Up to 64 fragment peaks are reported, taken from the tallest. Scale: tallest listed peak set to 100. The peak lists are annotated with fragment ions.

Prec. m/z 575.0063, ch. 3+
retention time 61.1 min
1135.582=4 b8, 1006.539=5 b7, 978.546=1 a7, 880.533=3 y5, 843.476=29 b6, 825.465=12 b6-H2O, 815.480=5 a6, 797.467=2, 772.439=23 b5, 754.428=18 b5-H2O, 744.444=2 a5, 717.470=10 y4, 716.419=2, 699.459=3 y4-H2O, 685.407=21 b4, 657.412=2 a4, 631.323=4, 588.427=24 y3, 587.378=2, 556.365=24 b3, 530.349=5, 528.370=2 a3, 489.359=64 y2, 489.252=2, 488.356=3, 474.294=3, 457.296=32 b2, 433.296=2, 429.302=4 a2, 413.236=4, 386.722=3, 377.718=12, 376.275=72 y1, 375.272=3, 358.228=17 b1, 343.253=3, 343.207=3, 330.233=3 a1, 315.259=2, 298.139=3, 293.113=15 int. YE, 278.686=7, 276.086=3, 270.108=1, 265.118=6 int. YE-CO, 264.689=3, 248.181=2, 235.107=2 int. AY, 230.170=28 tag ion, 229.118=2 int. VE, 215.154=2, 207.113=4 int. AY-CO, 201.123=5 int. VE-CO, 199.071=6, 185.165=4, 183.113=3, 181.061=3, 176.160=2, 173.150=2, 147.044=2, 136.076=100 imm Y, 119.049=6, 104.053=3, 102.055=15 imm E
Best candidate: [TMT6plex]-QVVESAYEVIK[TMT6plex]
Probability: 0.99
Molecular formula: C73[13C]8H133N15[15N]2O23 | Theoretical neutral mass: 1721.9969 Da | Matched intensity: 84% | Source protein: L-lactate dehydrogenase A chain (LDHA, P00338) | Location: 233-243 | Measured neutral mass: 1721.997 Da

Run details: Sampled organism(s): Homo sapiens. Recorded for this sample: run type: fraction series; material: corneal stroma tissue (surgical lenticule); clinical group: myopia; tmt channels: low myopia (3 pools) and high myopia (3 pools); fraction: fraction 5. For digestion, trypsin was used. Run on Q Exactive, fragmented with HCD.